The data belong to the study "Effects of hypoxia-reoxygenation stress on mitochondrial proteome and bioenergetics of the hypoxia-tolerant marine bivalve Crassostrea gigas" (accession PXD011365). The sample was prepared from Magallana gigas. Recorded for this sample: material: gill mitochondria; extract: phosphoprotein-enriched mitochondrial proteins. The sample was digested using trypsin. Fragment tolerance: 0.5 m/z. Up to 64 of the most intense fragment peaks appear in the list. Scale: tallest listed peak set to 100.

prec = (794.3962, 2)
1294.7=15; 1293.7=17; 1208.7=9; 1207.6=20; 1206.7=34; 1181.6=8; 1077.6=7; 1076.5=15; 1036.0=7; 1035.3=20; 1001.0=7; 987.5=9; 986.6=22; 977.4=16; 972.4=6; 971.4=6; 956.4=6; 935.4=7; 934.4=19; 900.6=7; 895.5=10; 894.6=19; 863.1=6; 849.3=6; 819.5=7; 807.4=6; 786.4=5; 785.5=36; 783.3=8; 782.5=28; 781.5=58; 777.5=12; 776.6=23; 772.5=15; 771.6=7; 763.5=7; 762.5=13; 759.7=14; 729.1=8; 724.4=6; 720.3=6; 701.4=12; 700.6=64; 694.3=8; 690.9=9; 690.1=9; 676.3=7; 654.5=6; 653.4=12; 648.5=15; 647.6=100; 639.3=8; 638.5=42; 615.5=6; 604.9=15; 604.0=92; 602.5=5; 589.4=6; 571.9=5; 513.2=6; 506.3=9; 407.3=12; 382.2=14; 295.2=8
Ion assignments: b2 (295.2) | b3 (382.2) | y3 (407.3) | y4 (506.3) | y11^2 (604.0) | y12-18^2 (638.5) | y12^2 (647.6) | y5 (653.4) | y5+i (654.5) | b6-18 (676.3) | b6 (694.3) | y6 (724.4) | y13^2 (729.1) | y7 (781.5) | y7+i (782.5) | precursor-18^2 (785.5) | b7 (807.4) | y8 (894.6) | y8+i (895.5) | b11 (1181.6) | y11 (1206.7) | y11+i (1207.6) | y12 (1293.7)
Peptide matches:
  MYSPSQIGAFVLM[Oxidation]K	99%
Mods: oxidation on M13 | Theoretical neutral mass: 1586.7837 Da | Bond coverage: 9 of 13 | Neutral mass: 1586.778 Da